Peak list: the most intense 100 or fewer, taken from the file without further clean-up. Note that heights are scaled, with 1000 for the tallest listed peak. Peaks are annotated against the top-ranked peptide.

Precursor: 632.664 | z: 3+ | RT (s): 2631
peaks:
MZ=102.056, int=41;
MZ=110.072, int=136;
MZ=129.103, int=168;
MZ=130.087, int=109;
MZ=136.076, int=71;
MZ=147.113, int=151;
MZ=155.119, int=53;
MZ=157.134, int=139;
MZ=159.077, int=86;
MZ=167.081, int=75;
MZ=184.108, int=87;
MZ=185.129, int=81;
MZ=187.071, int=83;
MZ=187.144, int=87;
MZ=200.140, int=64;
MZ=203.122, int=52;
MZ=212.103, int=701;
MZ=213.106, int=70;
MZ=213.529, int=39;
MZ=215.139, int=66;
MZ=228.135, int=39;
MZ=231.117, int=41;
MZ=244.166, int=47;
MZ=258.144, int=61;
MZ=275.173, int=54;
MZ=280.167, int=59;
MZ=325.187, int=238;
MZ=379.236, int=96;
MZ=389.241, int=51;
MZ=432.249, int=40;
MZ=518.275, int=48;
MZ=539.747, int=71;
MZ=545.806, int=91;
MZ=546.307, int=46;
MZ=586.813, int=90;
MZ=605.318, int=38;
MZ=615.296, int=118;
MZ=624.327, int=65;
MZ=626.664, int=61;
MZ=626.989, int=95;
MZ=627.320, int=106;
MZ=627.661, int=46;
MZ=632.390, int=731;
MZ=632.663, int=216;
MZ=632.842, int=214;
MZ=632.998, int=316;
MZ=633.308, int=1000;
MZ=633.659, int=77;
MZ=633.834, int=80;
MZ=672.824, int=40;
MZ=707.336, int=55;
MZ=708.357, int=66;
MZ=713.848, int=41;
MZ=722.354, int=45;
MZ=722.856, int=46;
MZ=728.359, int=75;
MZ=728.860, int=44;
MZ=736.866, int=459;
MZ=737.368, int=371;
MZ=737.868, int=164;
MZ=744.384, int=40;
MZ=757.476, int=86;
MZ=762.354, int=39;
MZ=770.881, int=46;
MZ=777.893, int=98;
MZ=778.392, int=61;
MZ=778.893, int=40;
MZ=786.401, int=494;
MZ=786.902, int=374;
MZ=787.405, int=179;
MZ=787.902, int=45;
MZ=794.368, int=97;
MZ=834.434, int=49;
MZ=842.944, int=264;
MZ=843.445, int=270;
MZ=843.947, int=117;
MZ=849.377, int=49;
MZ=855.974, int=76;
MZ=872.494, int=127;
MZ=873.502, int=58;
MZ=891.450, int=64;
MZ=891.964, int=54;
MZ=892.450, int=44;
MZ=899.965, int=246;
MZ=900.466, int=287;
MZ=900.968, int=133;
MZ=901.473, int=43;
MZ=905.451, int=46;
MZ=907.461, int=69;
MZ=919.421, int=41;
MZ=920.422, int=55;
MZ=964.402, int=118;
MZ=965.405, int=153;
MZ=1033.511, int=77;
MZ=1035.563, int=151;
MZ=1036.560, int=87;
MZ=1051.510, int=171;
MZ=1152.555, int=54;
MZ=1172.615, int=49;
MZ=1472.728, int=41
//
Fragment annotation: 147.113 -> y1, 275.173 -> y2, 757.476 -> y7, 379.236 -> y7 2+, 872.494 -> y8, 1035.563 -> y9, 518.275 -> y9 2+, 1172.615 -> y10, 586.813 -> y10 2+, 708.357 -> y12 2+, 1472.728 -> y13, 736.866 -> y13 2+, 786.401 -> y14 2+, 842.944 -> y15 2+, 899.965 -> y16 2+, 212.103 -> b2, 325.187 -> b3, 129.103 -> y1-H2O, 130.087 -> y1-NH3, 258.144 -> y2-NH3, 728.359 -> y13-NH3 2+, 777.893 -> y14-NH3 2+, 834.434 -> y15-NH3 2+, 891.450 -> y16-NH3 2+, 707.336 -> b7-NH3, 184.108 -> a2, 626.664 -> parent-H2O 3+, 626.989 -> parent-NH3 3+, 632.663 -> parent 3+, 200.140 -> int. NI-CO, 228.135 -> int. NI, 102.056 -> E immonium, 110.072 -> H immonium, 136.076 -> Y immonium, 213.106 -> b2 M+1, 627.320 -> parent-NH3 3+ M+1, 627.661 -> parent-NH3 3+ M+2, 632.998 -> parent 3+ M+1, 728.860 -> y13-NH3 2+ M+1, 737.368 -> y13 2+ M+1, 737.868 -> y13 2+ M+2, 778.392 -> y14-NH3 2+ M+1, 778.893 -> y14-NH3 2+ M+2, 786.902 -> y14 2+ M+1, 787.405 -> y14 2+ M+2, 787.902 -> y14 2+ M+3, 843.445 -> y15 2+ M+1, 843.947 -> y15 2+ M+2, 873.502 -> y8 M+1, 900.466 -> y16 2+ M+1, 900.968 -> y16 2+ M+2, 901.473 -> y16 2+ M+3, 1036.560 -> y9 M+1
Top hit: PNIVGNEHYDVARGVQK - 99%
PTMs: none | Formula: C82H130N26O26 | Bonds covered: 11 of 16 | Protein: ATP synthase F(1) complex catalytic subunit beta, mitochondrial (Atp5f1b, P56480) | Cleavage: one end was not made by the enzyme | Order taken from the database: N6-E7, V11-V15

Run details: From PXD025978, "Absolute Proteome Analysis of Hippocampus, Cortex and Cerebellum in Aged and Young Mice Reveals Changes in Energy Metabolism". The sample analysed here came from Mus musculus. The peptides result from digestion with trypsin. Instrument: Q Exactive HF; fragmentation: HCD.